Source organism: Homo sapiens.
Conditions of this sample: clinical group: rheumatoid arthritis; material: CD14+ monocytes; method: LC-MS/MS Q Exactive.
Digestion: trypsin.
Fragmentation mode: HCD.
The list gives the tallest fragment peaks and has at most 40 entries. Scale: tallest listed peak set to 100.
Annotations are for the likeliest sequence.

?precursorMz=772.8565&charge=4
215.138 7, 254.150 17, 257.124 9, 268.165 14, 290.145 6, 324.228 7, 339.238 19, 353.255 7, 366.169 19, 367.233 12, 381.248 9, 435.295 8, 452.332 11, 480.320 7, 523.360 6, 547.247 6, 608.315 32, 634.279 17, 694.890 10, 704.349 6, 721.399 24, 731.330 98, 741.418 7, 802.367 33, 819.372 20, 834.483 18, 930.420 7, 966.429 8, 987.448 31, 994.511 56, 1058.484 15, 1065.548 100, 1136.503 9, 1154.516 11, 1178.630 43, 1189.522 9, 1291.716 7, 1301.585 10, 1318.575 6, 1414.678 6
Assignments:
y2 +DR	290.15
y4 +QE	547.25
y5 +S	634.28
y6 +P	731.33
y6(2+)	366.17
y7 +A	802.37
y8 +Q	930.42
y9 +G	987.45
y10 +A	1058.48
y11 +M	1189.52
y12 +E	1318.58
b7	704.35
b8 +D	819.37
b9 +F	966.43
b11 +ST	1154.52
b12 +F	1301.59
b13 +L	1414.68
b11-18	1136.50
int(AGQ)	257.12
First choice: ASGRFGQDFSTFLEAGVEMAGQAPSQEDR (prob. 99%)
Chemical formula: C131H198N38O47S
Calculated mass: 3087.3992 Da
Matched intensity: 44%
Bond coverage: 16 of 28
Source protein: Talin-1 (TLN1, Q9Y490)
Protein's organism: Homo sapiens
Measured neutral mass: 3087.397 Da